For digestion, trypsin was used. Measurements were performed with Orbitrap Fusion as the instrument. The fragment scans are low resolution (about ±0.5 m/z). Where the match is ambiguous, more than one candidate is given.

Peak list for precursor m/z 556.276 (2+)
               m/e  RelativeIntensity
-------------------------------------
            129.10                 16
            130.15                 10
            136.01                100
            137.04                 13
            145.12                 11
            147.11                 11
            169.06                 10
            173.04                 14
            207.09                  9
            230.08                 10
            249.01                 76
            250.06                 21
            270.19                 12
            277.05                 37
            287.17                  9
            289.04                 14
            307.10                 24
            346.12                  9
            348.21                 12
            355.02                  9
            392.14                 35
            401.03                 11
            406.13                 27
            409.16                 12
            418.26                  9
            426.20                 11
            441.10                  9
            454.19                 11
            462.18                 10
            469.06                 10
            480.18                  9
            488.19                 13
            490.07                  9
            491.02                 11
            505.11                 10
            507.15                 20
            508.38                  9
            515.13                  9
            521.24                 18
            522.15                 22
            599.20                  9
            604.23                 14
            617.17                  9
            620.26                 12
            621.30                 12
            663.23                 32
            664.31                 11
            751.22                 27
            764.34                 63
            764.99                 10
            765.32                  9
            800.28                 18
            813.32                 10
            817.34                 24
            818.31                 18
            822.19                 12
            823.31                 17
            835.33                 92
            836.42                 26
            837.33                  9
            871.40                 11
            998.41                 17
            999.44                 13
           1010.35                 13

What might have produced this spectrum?
LYATGVDNMK
Confidence: 99%

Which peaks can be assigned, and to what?
* 136.01 = imm(Y)
* 147.11 = y1
* 249.01 = a2
* 277.05 = b2
* 348.21 = b3
* 392.14 = y3
* 418.26 = y8++
* 488.19 = b5-H2O
* 507.15 = y4
* 663.23 = y6
* 664.31 = y6 isotope
* 764.34 = y7
* 817.34 = b8-NH3 or y8-H2O
* 835.33 = y8
* 836.42 = y8 isotope
* 998.41 = y9
* 999.44 = y9 isotope